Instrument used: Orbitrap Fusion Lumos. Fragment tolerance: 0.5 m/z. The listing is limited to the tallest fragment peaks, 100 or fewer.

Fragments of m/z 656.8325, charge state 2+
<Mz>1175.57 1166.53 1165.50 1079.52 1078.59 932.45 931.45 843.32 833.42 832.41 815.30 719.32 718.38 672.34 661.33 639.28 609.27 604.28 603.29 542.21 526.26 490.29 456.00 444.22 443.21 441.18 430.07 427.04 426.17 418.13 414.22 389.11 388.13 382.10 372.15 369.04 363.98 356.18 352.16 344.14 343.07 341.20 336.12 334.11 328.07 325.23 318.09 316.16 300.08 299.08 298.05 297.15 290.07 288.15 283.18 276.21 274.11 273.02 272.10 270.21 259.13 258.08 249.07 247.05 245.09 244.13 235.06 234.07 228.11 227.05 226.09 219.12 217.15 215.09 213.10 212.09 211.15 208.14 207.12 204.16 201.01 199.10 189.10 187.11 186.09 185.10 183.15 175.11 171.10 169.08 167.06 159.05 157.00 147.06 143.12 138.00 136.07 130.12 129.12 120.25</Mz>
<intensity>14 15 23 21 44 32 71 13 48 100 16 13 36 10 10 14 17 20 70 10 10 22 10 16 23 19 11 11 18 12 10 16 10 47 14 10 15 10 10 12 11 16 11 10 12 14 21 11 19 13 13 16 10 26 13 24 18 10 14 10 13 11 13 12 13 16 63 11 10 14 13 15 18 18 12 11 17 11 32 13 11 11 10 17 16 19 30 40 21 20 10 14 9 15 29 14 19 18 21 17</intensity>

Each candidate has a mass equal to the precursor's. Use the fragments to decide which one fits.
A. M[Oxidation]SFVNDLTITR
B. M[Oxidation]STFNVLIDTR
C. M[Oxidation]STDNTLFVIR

Result: A, M[Oxidation]SFVNDLTITR.

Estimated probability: 0.99
Fragment ions: y1 at 175.11; y2 at 276.21; y3 at 389.11; y4 at 490.29; y5 at 603.29; y6 at 718.38; y7 at 832.41; y8 at 931.45; y9 at 1078.59; y10 at 1165.50; b2 at 235.06; b3 at 382.10; y2-NH3 at 259.13; y3-NH3 at 372.15; a2 at 207.12; y5 iso1 at 604.28; y6 iso1 at 719.32; y7 iso1 at 833.42; y8 iso1 at 932.45; y9 iso1 at 1079.52; y10 iso1 at 1166.53